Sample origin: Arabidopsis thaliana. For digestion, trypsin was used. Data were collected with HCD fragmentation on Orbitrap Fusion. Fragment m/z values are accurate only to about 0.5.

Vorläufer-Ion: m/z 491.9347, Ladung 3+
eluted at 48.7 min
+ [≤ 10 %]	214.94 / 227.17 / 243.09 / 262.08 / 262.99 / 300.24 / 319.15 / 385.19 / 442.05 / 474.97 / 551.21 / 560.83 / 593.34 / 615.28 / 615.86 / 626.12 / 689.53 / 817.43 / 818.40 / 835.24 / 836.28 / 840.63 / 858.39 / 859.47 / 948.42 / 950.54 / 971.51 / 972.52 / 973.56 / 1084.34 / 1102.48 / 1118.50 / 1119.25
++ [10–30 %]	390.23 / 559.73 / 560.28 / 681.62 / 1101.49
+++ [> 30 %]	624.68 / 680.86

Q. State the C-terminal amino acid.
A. K = lysine.

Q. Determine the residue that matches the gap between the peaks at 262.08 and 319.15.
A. Here the gap is 57.07, a match for glycine (G) with its residue mass of 57.02.

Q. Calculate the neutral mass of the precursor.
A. M = (m/z − 1.00728) × 3 = 1472.782 Da.

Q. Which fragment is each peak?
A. 227.17 b2 | 262.08 y2 | 319.15 y3 | 385.19 a4 | 390.23 y4 | 474.97 y9++ | 559.73 y11++ | 615.28 y12-H2O++ | 624.68 y12++ | 680.86 y13++ | 817.43 y8-H2O | 835.24 y8 | 948.42 y9 | 1101.49 y11-NH3 | 1118.50 y11

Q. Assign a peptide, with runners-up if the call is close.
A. ILEGLLSRSDAGDK, probability 0.99